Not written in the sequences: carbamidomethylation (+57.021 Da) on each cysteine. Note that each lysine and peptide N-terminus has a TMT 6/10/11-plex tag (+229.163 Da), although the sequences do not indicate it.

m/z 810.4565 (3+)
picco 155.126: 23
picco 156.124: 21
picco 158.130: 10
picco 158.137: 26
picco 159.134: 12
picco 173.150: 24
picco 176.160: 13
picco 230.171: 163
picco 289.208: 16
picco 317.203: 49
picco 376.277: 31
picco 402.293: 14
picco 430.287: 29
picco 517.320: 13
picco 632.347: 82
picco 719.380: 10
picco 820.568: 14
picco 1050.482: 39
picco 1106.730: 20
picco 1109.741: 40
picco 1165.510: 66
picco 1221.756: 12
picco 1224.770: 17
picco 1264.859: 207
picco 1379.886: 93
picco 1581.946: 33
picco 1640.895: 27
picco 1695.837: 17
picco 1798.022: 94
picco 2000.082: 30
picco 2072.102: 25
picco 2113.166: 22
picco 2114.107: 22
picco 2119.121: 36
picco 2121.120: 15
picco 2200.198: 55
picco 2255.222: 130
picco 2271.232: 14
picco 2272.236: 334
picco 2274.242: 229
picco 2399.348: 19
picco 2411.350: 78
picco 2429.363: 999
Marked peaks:
230.171  intact tag
289.208  a1+
317.203  b1+
376.277  y1+
402.293  a2+
430.287  b2+
517.320  b3+
632.347  b4+
719.380  b5+
820.568  y3+
1050.482  b8+
1165.510  b9+
1264.859  y5+
1379.886  y6+
1581.946  y8+
1798.022  y10+
2000.082  y12+
2113.166  y13+
2429.363  precursor+
Best match: SLSDSESDDSKSKK
Assignment confidence: confident
PTMs: only the fixed ones
Molecular formula: C91[13C]16H181N21[15N]4O37
Calculated mass: 2428.3468 Da
Backbone bonds with an ion: 10 of 13
Species: Homo sapiens
Neutral mass: 2428.348 Da
Order not shown by the fragments: S7-D8, S10-K11, S12-K13

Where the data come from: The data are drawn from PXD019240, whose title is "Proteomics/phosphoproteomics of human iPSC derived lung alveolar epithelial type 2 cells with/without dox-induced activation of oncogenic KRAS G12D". The sample was obtained from Homo sapiens. Digestion of the proteins employed trypsin. Instrument: Q Exactive HF-X. The peak lists were processed by MaxQuant, which moves fragments of known charge to their 1+ m/z.